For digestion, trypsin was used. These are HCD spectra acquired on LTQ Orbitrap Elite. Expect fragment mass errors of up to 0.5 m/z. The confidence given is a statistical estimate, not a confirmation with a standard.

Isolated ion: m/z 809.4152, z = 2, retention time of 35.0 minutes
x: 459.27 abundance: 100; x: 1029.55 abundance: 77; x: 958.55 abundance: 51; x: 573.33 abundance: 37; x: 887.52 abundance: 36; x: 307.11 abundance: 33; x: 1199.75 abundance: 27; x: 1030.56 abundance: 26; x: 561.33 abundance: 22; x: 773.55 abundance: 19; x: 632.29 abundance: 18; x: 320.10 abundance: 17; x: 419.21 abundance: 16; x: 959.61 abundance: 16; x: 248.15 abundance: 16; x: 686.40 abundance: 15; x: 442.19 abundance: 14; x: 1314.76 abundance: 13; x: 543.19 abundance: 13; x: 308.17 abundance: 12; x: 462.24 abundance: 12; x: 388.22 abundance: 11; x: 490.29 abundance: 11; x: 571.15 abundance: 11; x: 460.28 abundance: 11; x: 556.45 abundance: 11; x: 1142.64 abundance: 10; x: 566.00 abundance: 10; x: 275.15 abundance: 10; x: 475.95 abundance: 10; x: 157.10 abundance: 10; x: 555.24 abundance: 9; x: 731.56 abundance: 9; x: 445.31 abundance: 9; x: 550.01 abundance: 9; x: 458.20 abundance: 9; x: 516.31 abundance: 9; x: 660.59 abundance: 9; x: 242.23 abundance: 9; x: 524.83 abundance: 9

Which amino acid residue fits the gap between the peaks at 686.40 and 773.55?
The two peaks differ by 87.15; this matches serine (S), residue mass 87.03.

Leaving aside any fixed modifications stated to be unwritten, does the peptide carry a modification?
Nope.

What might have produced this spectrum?
VGFDGLAANSINPNTK
Confidence: 0.99

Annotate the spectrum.
459.27 y4+, 1029.55 y10+, 958.55 y9+, 573.33 y5+, 887.52 y8+, 1199.75 y12+, 1030.56 y10+ M+1, 561.33 a6+, 773.55 y7+, 632.29 a7+, 419.21 b4+, 959.61 y9+ M+1, 248.15 y2+, 686.40 y6+, 442.19 y4-NH3+, 1314.76 y13+, 460.28 y4+ M+1, 1142.64 y11+, 157.10 b2+, 555.24 y5-H2O+, 458.20 b5-H2O+

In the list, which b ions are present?
b2 and b4.